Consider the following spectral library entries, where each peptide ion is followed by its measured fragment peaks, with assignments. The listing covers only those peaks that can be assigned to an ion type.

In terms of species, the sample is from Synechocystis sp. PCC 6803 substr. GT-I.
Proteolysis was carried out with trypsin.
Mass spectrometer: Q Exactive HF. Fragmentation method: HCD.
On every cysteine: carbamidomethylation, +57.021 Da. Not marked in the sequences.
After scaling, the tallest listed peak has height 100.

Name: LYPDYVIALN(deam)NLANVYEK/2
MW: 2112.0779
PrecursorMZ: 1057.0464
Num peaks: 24
213.087 41 int. PD
249.160 32 a2
258.145 7 y2-18
276.156 8 y2
277.155 16 b2
284.197 23 int. VIA
376.150 98 int. YPD
439.219 27 y3
475.219 81 int. PDYV
489.234 12 b4
538.289 12 y4
588.303 41 int. PDYVI
659.340 42 int. PDYVIA
723.368 29 y6
751.366 22 b6
836.453 14 y7
950.495 41 y8
1065.521 100 y9
1178.605 68 y10
1249.643 93 y11
1362.728 75 y12
1461.795 23 y13
1624.860 8 y14
1836.946 10 y16
Estimated confidence: 95%

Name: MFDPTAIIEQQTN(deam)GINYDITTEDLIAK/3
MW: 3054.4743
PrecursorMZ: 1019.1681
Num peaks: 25
218.150 31 y2
251.121 25 a2
252.135 15 int. PTA-18
270.145 32 int. PTA
331.234 19 y3
383.229 39 int. PTAI
394.143 34 b3
444.319 15 y4
496.313 17 int. PTAII
559.345 16 y5
645.270 20 b6-18
663.281 56 b6
688.386 17 y6
776.365 92 b7
789.435 37 y7
889.451 35 b8
890.483 100 y8
1003.567 37 y9
1118.595 79 y10
1281.657 53 y11
1395.702 78 y12
1508.787 16 y13
1565.804 18 y14
1680.835 43 y15
1781.880 30 y16
Estimated confidence: 98%